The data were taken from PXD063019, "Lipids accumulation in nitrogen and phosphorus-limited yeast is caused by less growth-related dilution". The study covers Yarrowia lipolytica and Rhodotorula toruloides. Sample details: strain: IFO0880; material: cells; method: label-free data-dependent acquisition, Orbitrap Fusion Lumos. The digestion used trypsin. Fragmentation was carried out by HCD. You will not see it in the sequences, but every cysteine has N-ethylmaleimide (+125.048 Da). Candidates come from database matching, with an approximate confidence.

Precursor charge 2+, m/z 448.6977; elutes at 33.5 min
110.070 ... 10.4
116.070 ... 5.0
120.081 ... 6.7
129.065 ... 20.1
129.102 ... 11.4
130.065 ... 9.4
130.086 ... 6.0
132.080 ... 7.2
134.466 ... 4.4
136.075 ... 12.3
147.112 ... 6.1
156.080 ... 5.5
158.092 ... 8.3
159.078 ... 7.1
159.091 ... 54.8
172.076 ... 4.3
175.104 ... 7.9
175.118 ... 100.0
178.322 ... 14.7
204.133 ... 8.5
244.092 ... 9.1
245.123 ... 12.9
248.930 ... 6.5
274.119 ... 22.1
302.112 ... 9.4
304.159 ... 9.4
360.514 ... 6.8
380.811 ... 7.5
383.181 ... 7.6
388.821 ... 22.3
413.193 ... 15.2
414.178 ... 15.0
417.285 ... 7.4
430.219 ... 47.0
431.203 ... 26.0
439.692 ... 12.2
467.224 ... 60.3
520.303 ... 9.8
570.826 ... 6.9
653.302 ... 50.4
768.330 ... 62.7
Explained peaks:
129.065  b2
136.075  imm(Y)
158.092  y1-NH3
159.091  imm(W)
175.118  y1
244.092  b3
274.119  internal DW-CO
302.112  internal DW
304.159  y2
439.692  prec-H2O²⁺
467.224  y3
653.302  y4
768.330  y5
Top hit: GADWYER - confident
Modifications: none
Chemical formula: C40H53N11O13
Calculated monoisotopic mass: 895.3824 Da
Mass error: -1.8 ppm
Cleavages seen: 5 of 6
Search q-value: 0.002